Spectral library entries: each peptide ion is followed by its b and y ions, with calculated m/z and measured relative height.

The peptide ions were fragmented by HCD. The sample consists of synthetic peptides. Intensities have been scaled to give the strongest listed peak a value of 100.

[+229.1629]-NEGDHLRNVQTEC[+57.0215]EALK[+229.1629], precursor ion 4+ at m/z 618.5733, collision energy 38
245.18 2 y2++
344.21 9 b1
351.19 3 b7+++
376.28 100 y1
389.20 8 b8+++
391.69 15 b5++
422.22 4 b9+++
448.23 3 b6++
464.91 4 b10+++
473.26 10 b2
489.36 54 y2
498.59 1 b11+++
526.28 10 b7++
530.28 5 b3
560.40 39 y3
583.30 22 b8++
632.83 14 b9++
645.30 57 b4
689.44 13 y4
696.86 20 b10++
747.39 5 b11++
782.36 10 b5
811.91 7 b12++
849.47 7 y5
895.45 4 b6
978.51 3 y6
1079.56 2 y7

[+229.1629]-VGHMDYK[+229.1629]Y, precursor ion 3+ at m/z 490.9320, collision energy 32
182.08 6 y1
262.16 54 b3++
327.68 7 b4++
329.24 6 b1
351.70 2 y3++
385.20 100 b5++
386.26 49 b2
466.73 6 b6++
523.32 87 b3
539.34 46 y2
645.36 2 b7++
654.36 5 b4
702.40 59 y3
769.39 13 b5
817.43 70 y4
948.47 18 y5

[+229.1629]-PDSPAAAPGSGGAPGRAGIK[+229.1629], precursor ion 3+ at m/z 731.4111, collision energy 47
327.22 2 b1
376.28 34 y1
387.26 1 y5++
442.25 100 b2
464.30 5 y7++
489.36 5 y2
529.28 32 b3
546.38 15 y3
600.36 1 y11++
617.42 16 y4
626.33 4 b4
628.87 1 y12++
677.39 10 y13++
697.37 28 b5
712.91 3 y14++
768.41 26 b6
832.48 1 y17++
839.45 15 b7
927.59 5 y7
933.51 2 y19++
1055.65 1 y9
1112.67 2 y10
1256.73 3 y12
1353.78 15 y13
1424.82 3 y14
1495.85 2 y15

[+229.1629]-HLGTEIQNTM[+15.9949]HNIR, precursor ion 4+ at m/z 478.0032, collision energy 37
175.12 18 y1
184.12 12 b1++
240.66 7 b2++
269.17 17 b3++
270.16 10 y4++
288.20 9 y2
319.69 6 b4++
343.67 1 y5++
367.23 100 b1
384.22 28 b5++
394.20 3 y6++
402.25 23 y3
440.76 7 b6++
451.22 3 y7++
480.31 14 b2
504.79 4 b7++
515.25 2 y8++
537.33 14 b3
539.30 38 y4
561.81 2 b8++
571.79 3 y9++
638.38 8 b4
686.34 5 y5
767.42 20 b5
787.39 4 y6
880.51 5 b6
901.43 7 y7
1029.49 4 y8